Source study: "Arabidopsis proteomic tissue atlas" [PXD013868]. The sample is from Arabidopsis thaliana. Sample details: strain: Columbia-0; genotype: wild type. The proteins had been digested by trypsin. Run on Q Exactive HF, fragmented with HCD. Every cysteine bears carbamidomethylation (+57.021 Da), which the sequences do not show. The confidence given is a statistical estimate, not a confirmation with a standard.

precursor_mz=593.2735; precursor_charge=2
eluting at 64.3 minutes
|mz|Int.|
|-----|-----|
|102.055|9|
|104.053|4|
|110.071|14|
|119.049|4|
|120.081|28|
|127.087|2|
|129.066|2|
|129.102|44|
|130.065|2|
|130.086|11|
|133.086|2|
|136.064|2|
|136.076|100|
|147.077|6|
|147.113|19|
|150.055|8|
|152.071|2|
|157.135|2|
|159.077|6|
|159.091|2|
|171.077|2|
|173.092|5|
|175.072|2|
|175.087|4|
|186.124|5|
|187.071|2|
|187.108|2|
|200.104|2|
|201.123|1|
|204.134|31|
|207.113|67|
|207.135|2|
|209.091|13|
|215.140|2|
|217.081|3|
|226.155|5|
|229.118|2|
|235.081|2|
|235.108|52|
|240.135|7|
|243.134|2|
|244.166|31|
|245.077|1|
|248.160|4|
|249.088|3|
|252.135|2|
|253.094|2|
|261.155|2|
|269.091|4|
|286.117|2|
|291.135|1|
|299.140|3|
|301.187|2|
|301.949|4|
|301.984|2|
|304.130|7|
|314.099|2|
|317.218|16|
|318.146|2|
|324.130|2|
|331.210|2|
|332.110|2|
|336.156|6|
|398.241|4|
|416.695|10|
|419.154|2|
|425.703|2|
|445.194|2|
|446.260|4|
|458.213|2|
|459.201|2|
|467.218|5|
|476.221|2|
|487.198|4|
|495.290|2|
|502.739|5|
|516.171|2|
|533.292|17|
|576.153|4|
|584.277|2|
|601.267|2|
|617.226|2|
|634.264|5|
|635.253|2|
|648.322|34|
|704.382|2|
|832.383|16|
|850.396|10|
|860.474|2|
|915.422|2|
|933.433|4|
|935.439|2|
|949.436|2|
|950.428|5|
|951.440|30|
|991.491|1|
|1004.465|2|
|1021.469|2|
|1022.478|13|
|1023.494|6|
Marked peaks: imm(E) at 102.055, y1-H2O at 129.102, y1-NH3 at 130.086, imm(Y) at 136.076, y1 at 147.113, imm(W) at 159.091, internal AT at 173.092, y2-H2O at 186.124, y2-NH3 at 187.108, y2 at 204.134, a2 at 207.113, internal EL-CO at 215.140, internal SE at 217.081, b2 at 235.108, internal EL at 243.134, internal TW[Oxidation]-H2O at 286.117, internal TW[Oxidation] at 304.130, internal DSE-H2O at 314.099, y3 at 317.218, b3-H2O at 318.146, internal DSE at 332.110, b3 at 336.156, y7-H2O^2+ at 416.695, internal TW[Oxidation]D at 419.154, y7^2+ at 425.703, internal DSEL at 445.194, y4 at 446.260, y8-H2O^2+ at 467.218, y8^2+ at 476.221, y9-H2O^2+ at 502.739, y5 at 533.292, y6 at 648.322, y7-H2O at 832.383, y7 at 850.396, y8-H2O at 933.433, y8 at 951.440, y9-H2O at 1004.465, y9 at 1022.478
Matches:
#1 YATW[Oxidation]DSELGK - 90%
Elemental formula: C53H76N12O19
Intensity explained: 69%
Measured neutral mass: 1184.532 Da